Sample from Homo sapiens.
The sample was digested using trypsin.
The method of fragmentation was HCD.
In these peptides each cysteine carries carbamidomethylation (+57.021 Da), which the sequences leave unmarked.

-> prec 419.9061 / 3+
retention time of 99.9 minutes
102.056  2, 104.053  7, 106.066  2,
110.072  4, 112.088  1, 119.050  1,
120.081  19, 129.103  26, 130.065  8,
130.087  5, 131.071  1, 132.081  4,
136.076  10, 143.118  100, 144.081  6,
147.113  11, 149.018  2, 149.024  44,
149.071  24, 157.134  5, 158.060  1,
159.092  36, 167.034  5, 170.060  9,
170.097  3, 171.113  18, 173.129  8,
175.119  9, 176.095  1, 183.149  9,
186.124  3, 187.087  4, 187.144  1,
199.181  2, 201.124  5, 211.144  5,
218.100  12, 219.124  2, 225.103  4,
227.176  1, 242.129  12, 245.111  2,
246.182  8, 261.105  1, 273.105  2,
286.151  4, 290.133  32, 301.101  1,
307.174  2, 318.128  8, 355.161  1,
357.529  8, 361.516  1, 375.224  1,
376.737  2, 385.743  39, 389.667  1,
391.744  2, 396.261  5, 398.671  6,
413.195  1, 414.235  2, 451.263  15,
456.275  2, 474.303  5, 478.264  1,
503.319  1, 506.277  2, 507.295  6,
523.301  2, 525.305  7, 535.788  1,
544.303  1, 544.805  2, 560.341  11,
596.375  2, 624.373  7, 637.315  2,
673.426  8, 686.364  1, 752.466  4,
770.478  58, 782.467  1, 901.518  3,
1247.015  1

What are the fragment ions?
147.113 y1 | 246.182 y2 | 375.224 y3 | 503.319 y4 | 560.341 y5 | 673.426 y6 | 770.478 y7 | 385.743 y7++ | 901.518 y8 | 451.263 y8++ | 544.303 y9++ | 171.113 b2 | 129.103 y1-H2O | 130.087 y1-NH3 | 752.466 y7-H2O | 376.737 y7-H2O++ | 535.788 y9-NH3++ | 143.118 a2 | 414.235 parent-NH3+++ | 183.149 int. PL-CO | 186.124 int. GK | 211.144 int. PL | 290.133 int. WM-CO | 318.128 int. WM | 396.261 int. PLGK | 525.305 int. PLGKE | 624.373 int. PLGKEV | 102.056 immonium E | 104.053 immonium M | 159.092 immonium W

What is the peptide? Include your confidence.
GLWMPLGKEVK, 0.99

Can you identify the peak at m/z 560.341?
The peak at m/z 560.341 is the ion y5, which here means the last 5 residues (GKEVK), charge 1+.

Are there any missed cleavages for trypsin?
1 missed, following K8.